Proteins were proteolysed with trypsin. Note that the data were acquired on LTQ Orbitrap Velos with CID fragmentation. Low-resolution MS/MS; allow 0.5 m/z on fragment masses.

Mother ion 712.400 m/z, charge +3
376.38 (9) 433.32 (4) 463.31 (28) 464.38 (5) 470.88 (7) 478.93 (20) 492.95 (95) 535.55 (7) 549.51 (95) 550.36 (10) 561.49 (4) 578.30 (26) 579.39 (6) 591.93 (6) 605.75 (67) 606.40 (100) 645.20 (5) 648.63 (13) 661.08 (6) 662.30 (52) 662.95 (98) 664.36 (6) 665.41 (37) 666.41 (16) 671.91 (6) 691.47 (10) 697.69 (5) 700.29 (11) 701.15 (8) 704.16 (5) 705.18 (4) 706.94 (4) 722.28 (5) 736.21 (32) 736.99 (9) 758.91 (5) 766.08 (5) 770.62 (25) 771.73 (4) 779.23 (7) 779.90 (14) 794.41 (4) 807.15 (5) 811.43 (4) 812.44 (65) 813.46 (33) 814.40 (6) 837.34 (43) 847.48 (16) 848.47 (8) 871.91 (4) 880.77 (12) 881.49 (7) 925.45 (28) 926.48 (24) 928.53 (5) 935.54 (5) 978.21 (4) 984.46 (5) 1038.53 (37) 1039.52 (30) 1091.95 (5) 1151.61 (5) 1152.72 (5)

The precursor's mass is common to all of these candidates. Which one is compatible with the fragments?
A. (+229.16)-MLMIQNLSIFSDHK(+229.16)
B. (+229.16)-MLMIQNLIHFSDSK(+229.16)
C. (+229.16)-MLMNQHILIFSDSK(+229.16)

Final answer: C, (+229.16)-MLMNQHILIFSDSK(+229.16). Matched b and y ions per candidate: 5 for A, 13 for B and 20 for C.

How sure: 0.99
Assignments:
m/z 549.51: b7(2+)
m/z 492.95: b6(2+)
m/z 605.75: b8(2+)
m/z 812.44: y5
m/z 662.30: b9(2+)
m/z 837.34: b12(2+)
m/z 1038.53: y7
m/z 665.41: y4
m/z 813.46: y5 isotope
m/z 736.21: b10(2+)
m/z 1039.52: y7 isotope
m/z 925.45: y6
m/z 463.31: y2
m/z 578.30: y3
m/z 770.62: b11-H2O(2+)
m/z 666.41: y4 isotope
m/z 847.48: b5
m/z 779.90: b11(2+)
m/z 880.77: b13(2+)
m/z 691.47: a4
m/z 376.38: y1
m/z 848.47: b5 isotope
m/z 579.39: y3 isotope
m/z 1151.61: y8
m/z 766.08: y11(2+)
m/z 464.38: y2 isotope
m/z 984.46: b6
m/z 794.41: y5-H2O